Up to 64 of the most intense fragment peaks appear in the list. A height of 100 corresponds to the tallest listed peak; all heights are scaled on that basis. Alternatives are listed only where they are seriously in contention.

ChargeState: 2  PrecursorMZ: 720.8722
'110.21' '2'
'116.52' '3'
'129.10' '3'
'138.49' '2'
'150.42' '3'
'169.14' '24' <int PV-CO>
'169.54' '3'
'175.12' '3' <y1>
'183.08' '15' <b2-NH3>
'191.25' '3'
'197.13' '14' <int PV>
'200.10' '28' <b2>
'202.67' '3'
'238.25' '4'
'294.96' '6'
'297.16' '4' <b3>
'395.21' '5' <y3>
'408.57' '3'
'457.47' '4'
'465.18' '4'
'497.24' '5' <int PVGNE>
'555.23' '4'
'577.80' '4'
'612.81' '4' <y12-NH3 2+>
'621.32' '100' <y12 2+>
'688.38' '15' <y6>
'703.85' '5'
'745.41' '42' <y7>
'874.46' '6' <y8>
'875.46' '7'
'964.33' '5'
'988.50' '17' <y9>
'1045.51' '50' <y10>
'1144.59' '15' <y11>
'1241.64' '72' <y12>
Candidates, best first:
- AQPVGNEGPPVGYR | very high
Modifications: none
Mass error: +9.8 ppm
Share of listed intensity explained: 86%
Precursor neutral mass: 1439.730 Da
Stretches of unproven order: A1-Q2, P9-V11, G12-Y13

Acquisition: The biological source of the sample is Homo sapiens. Fragmentation = HCD.